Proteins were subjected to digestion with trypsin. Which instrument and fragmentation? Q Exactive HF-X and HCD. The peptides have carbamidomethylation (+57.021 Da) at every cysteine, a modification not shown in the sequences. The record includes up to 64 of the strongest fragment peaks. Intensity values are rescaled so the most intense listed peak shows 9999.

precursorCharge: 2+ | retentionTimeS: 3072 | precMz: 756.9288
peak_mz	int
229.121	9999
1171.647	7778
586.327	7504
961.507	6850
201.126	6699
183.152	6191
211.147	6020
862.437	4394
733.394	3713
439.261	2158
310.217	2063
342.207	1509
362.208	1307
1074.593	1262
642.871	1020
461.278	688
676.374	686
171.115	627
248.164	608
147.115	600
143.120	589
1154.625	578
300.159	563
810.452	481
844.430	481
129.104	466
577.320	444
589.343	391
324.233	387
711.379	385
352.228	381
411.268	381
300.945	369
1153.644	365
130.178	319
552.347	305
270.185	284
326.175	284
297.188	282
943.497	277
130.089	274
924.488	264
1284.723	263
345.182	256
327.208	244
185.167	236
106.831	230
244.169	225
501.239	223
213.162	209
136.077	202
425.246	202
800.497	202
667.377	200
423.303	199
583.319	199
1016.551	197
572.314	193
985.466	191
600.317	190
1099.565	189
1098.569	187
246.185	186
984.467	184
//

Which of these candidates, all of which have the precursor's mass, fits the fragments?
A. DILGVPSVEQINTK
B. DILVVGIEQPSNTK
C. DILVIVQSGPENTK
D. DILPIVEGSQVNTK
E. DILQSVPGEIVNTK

Answer: D
A count of matched b and y ions gives 9 for A, 9 for B, 9 for C, 17 for D and 10 for E.

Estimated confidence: 99%
Fragment assignments:
129.10  y1-18
130.09  y1-17
147.12  y1
183.15  internal-LP-28
185.17  internal-IV-28
201.13  a2
211.15  internal-LP
213.16  internal-IV
229.12  b2
248.16  y2
310.22  internal-PIV
324.23  internal-ILP
342.21  b3
345.18  y3-17
362.21  y3
411.27  a4
423.30  internal-LPIV
439.26  b4
461.28  y4
552.35  b5
572.31  y5-17
577.32  y11-18(2+)
583.32  internal-PIVEGS
586.33  y11(2+)
589.34  y5
642.87  y12(2+)
676.37  y6
733.39  y7
844.43  y8-18
862.44  y8
943.50  y9-18
961.51  y9
1074.59  y10
1153.64  y11-18
1154.63  y11-17
1171.65  y11
1284.72  y12